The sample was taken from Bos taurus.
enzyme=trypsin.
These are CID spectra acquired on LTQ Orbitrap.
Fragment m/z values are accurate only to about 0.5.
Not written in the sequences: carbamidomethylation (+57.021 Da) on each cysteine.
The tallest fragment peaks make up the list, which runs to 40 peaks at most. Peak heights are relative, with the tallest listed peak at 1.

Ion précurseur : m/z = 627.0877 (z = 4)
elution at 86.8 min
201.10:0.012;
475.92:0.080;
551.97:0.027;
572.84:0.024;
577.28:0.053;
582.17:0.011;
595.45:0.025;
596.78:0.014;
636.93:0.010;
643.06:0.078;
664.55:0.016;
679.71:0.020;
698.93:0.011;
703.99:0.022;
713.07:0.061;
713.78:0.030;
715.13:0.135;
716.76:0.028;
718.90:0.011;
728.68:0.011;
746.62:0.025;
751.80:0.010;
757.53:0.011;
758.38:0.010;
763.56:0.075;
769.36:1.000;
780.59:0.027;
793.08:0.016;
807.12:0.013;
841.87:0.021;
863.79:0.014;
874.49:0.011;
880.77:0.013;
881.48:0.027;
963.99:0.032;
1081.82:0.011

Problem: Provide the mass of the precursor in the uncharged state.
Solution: The expression (m/z − 1.00728) × 4 evaluates to 2504.322 Da.

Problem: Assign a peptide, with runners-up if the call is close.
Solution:
1. SLYSEPFKEPPKVEKPSLQSSK, probability 0.99

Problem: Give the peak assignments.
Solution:
| m/z | ion |
|---|---|
| 746.62 | y7 |
| 551.97 | y10^2 |
| 713.07 | y13^2 |
| 475.92 | y13^3 |
| 841.87 | y15^2 |
| 715.13 | y19^3 |
| 769.36 | y20^3 |
| 703.99 | y13-H2O^2 |

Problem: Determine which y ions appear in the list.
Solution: y7, y10, y13, y15, y19 and y20.